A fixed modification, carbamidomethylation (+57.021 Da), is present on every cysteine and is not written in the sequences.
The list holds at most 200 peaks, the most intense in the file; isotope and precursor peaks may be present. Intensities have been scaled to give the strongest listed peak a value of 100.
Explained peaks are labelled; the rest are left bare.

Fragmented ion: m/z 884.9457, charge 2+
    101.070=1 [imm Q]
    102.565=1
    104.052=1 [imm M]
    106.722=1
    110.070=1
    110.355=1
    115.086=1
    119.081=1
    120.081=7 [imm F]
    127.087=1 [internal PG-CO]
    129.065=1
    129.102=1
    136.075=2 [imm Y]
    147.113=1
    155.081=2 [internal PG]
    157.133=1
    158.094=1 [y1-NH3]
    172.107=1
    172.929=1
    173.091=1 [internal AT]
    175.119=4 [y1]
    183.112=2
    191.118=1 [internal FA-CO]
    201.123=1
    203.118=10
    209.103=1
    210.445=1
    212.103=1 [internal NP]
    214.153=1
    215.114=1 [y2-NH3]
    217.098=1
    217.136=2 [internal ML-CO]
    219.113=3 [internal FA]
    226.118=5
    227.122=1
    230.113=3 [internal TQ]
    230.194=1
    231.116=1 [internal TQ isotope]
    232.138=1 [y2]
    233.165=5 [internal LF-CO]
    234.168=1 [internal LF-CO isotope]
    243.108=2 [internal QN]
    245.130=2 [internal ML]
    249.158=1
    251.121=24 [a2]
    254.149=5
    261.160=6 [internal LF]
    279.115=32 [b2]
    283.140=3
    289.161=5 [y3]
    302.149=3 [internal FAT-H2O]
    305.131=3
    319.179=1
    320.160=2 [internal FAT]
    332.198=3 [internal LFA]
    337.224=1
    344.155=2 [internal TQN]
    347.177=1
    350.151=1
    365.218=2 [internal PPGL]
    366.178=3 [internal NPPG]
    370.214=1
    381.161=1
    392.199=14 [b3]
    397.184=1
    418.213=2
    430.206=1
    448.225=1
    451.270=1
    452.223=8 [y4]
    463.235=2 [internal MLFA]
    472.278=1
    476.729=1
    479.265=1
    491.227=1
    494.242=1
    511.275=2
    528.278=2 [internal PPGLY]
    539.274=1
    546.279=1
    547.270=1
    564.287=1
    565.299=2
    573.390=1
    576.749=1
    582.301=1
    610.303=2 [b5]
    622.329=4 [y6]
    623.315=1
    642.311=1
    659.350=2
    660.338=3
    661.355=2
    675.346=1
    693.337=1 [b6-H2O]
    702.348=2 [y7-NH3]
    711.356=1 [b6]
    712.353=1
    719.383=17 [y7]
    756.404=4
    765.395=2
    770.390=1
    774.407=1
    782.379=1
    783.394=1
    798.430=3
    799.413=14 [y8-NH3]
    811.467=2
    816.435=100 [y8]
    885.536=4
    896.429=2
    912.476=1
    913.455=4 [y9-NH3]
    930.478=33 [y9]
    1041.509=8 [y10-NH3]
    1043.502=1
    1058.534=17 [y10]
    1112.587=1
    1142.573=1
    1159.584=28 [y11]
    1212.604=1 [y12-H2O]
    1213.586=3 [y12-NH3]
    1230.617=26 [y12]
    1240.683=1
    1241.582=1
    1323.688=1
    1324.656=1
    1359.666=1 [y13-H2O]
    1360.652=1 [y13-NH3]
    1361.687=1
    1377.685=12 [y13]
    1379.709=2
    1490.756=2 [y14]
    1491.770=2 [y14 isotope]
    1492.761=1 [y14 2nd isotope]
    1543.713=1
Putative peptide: FMLFATQNPPGLYGGR
Confidence: 99%
Elemental formula: C82H121N21O21S
Intensity explained: 79%
Bonds covered: 13 of 15
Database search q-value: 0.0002
Residues whose order the peaks leave open: F1-M2, G11-L12

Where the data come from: Cleaved with trypsin. Instrument: Orbitrap Fusion Lumos.